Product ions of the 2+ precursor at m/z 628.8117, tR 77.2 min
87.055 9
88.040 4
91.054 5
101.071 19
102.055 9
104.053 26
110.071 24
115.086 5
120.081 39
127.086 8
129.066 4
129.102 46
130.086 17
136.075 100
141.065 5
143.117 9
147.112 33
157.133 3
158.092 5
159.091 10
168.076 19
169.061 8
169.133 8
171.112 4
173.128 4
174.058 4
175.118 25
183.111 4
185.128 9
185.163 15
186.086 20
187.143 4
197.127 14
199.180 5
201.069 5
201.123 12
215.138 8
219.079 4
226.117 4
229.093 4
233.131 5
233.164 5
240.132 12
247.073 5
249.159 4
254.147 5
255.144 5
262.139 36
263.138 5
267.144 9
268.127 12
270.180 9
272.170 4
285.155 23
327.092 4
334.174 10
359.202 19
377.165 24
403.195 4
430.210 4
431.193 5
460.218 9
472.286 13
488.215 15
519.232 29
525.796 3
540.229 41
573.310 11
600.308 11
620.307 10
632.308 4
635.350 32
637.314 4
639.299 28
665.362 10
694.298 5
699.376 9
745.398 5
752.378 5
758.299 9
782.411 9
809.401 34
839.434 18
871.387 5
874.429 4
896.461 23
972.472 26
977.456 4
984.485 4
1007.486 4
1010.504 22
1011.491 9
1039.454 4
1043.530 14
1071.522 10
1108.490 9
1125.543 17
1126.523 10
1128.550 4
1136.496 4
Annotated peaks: 88.040 [Imm-D] | 101.071 [a1] | 129.102 [y1-H2O] | 130.086 [y1-NH3] | 136.075 [Imm-Y] | 143.117 [int GI-CO] | 147.112 [y1] | 158.092 [a2] | 168.076 [b2-H2O] | 169.061 [b2-NH3] | 171.112 [int GI] | 186.086 [b2] | 262.139 [y2] | 263.138 [int VY] | 267.144 [b3-H2O] | 268.127 [b3-NH3] | 270.180 [int GIV] | 285.155 [b3] | 334.174 [int YGI] | 377.165 [y3] | 430.210 [b4-H2O] | 431.193 [b4-NH3] | 488.215 [b5-NH3] | 540.229 [y4] | 600.308 [b6-H2O] | 639.299 [y5] | 699.376 [b7-H2O] | 752.378 [y6] | 809.401 [y7] | 972.472 [y8] | 1071.522 [y9] | 1128.550 [y10]
Candidates, best first: {"QGVYGIVYDDK": "confident"}
PTMs: none
Monoisotopic mass: 1255.6085 Da
Share of listed intensity explained: 48%
Backbone bonds with an ion: 10 of 10
Taxon: Mytilus edulis
Measured neutral mass: 1255.609 Da

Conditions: Sample: Mytilus edulis. Sample conditions: material: digestive gland mitochondria; extract: phosphoprotein enrichment; treatment: hypoxia-reoxygenation (10 min anoxia, 15 min reoxygenation). The proteins were cleaved with trypsin. The data come from Q Exactive.